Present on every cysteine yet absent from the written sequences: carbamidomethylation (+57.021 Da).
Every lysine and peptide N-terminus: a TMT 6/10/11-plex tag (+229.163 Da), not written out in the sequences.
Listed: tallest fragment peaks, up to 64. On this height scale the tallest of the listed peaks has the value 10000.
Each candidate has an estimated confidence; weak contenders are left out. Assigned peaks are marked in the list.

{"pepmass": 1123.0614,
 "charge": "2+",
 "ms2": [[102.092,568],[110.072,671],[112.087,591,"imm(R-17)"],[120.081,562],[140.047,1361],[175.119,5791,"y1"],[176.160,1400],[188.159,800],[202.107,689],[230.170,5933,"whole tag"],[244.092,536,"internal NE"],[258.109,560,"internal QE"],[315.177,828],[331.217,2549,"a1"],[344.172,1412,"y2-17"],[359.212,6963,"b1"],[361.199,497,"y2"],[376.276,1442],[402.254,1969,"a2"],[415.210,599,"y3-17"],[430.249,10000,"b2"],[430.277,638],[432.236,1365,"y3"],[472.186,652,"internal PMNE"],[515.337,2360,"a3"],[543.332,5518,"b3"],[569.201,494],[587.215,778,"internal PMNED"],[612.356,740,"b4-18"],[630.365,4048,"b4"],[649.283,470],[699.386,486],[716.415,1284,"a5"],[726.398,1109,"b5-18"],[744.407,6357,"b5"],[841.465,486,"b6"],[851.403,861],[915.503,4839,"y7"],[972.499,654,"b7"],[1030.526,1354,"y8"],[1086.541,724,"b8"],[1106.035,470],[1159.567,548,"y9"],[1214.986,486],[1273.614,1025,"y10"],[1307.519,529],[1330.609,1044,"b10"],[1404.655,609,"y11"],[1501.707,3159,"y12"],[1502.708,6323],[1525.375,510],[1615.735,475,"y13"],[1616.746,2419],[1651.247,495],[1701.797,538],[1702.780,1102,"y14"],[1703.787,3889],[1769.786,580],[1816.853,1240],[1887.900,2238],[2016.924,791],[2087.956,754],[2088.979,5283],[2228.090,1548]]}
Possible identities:
1. EAISNPMNEDLQEIAWR - near certain
PTMs: only the fixed ones; Calculated mass: 2244.1048 Da; Precursor mass error: +1.5 ppm; Intensity explained: 66%; Bond coverage: 13 of 16; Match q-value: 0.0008; Neutral mass: 2244.108 Da; Residues whose order the peaks leave open: L11-I14

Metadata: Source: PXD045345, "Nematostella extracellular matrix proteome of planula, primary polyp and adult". The sample analysed here came from Nematostella vectensis. Conditions of this sample: material: decellularized mesoglea (extracellular matrix). Protein digestion was performed with trypsin. The mass spectrometer was Q Exactive.